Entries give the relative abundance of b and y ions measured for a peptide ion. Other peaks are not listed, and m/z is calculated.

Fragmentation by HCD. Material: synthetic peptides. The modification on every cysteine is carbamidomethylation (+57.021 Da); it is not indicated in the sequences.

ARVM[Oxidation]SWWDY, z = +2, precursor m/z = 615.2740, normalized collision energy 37
[
182.081 : 100.0 y1
228.146 : 14.1 b2
237.628 : 2.6 b4 2+
297.108 : 45.2 y2
327.214 : 8.0 b3
374.184 : 1.2 b6 2+
474.249 : 30.4 b4
483.187 : 1.4 y3
561.281 : 50.9 b5
747.361 : 67.0 b6
933.440 : 17.4 b7
1048.467 : 16.8 b8
]

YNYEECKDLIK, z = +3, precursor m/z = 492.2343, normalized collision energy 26
[
147.113 : 12.8 y1
260.197 : 3.4 y2
278.114 : 20.9 b2
308.705 : 1.2 y5 2+
373.281 : 5.8 y3
388.720 : 8.7 y6 2+
441.177 : 1.6 b3
453.242 : 7.5 y7 2+
488.308 : 4.6 y4
517.763 : 13.8 y8 2+
551.711 : 1.4 b8 2+
570.219 : 0.6 b4
599.295 : 100.0 y9 2+
608.253 : 0.4 b9 2+
616.403 : 2.2 y5
656.316 : 91.2 y10 2+
699.262 : 0.7 b5
776.433 : 3.6 y6
859.293 : 0.2 b6
905.476 : 7.0 y7
1034.519 : 5.1 y8
1102.415 : 0.9 b8
1215.499 : 1.7 b9
]

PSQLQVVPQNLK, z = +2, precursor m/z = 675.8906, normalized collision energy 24
[
147.113 : 14.0 y1
185.092 : 5.3 b2
260.197 : 6.2 y2
313.151 : 21.2 b3
374.240 : 4.2 y3
426.235 : 23.2 b4
554.293 : 18.8 b5
583.848 : 5.5 y10 2+
599.351 : 100.0 y5
627.364 : 14.0 y11 2+
653.362 : 26.7 b6
698.420 : 38.5 y6
752.430 : 44.6 b7
797.488 : 27.2 y7
925.547 : 21.2 y8
1038.631 : 12.2 y9
1253.721 : 8.3 y11
]

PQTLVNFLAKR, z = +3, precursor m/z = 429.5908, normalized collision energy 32
[
175.119 : 74.6 y1
226.119 : 29.0 b2
244.171 : 17.7 y4 2+
317.705 : 17.8 y5 2+
327.166 : 39.1 b3
374.251 : 100.0 y3
440.250 : 46.3 b4
487.335 : 55.5 y4
539.319 : 17.4 b5
634.404 : 37.6 y5
653.362 : 30.1 b6
748.446 : 56.3 y6
847.515 : 27.2 y7
]

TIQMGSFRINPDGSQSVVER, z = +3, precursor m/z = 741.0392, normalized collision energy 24
[
215.139 : 28.3 b2
343.198 : 31.2 b3
403.230 : 4.3 y3
474.238 : 7.2 b4
537.265 : 12.3 y10 2+
589.330 : 10.2 y5
709.348 : 6.5 b13 2+
728.879 : 4.9 y13 2+
802.413 : 4.1 y14 2+
845.929 : 13.5 y15 2+
860.410 : 10.6 b16 2+
861.442 : 11.8 y8
874.440 : 74.2 y16 2+
939.960 : 64.1 y17 2+
1003.989 : 100.0 y18 2+
1073.522 : 16.3 y10
1148.588 : 6.0 b10
]

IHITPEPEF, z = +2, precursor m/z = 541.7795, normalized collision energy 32
[
166.086 : 62.7 y1
251.150 : 48.7 b2
281.671 : 3.2 b5 2+
295.129 : 4.4 y2
346.192 : 3.8 b6 2+
364.234 : 46.0 b3
392.182 : 54.1 y3
394.719 : 3.7 b7 2+
459.240 : 1.5 b8 2+
465.282 : 61.5 b4
562.335 : 3.4 b5
618.277 : 2.2 y5
691.377 : 100.0 b6
719.325 : 0.7 y6
788.430 : 1.4 b7
917.473 : 25.5 b8
]

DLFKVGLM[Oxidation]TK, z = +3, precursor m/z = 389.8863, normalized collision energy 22
[
147.113 : 0.9 y1
229.118 : 11.2 b2
248.160 : 1.8 y2
254.644 : 0.8 y4 2+
283.154 : 0.9 y5 2+
332.689 : 0.6 y6 2+
376.187 : 0.5 b3
395.196 : 4.9 y3
396.736 : 16.4 y7 2+
470.270 : 100.0 y8 2+
504.282 : 0.5 b4
508.280 : 2.5 y4
526.812 : 3.3 y9 2+
565.301 : 14.8 y5
660.372 : 0.7 b6
664.370 : 27.5 y6
792.465 : 1.1 y7
]

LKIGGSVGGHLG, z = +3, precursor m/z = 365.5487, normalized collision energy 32
[
189.123 : 6.7 y2
220.616 : 2.8 y5 2+
242.186 : 23.1 b2
270.150 : 4.3 y6 2+
326.182 : 35.7 y3
355.270 : 8.4 b3
383.204 : 18.1 y4
440.225 : 100.0 y5
469.313 : 13.1 b5
539.294 : 9.6 y6
556.345 : 23.6 b6
683.347 : 3.0 y8
740.369 : 10.4 y9
853.453 : 2.4 y10
]